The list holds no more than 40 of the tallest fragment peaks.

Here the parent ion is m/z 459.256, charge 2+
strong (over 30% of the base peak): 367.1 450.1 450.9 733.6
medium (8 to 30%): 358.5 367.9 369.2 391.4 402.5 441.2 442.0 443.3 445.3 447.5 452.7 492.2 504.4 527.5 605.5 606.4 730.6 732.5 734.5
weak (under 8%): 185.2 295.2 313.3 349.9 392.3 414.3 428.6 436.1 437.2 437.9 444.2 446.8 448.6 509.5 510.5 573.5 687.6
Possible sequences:
1) AIQTLSER (prob. 0.98)
Mods: none; Chemical formula: C38H68N12O14; Monoisotopic mass: 916.4978 Da; Share of listed intensity explained: 50%; Cleavages seen: 4 of 7; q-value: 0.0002; Observed mass: 916.497 Da
Peaks accounted for: 185.2: b2; 313.3: b3; 358.5: y6-18(2+); 367.1: y6(2+); 391.4: y3; 392.3: y3 isotope; 414.3: b4; 450.1: precursor-18(2+); 504.4: y4; 509.5: b5-18; 527.5: b5; 605.5: y5; 733.6: y6; 734.5: y6 isotope

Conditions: Taxonomy: Selaginella moellendorffii. Sample details: run type: fraction series; material: green tissue; extract: native protein extract, size exclusion chromatography; fraction: SEC fraction 03. Proteins were subjected to digestion with trypsin. The measurements were made on Orbitrap Fusion Lumos. Expect fragment mass errors of up to 0.5 m/z.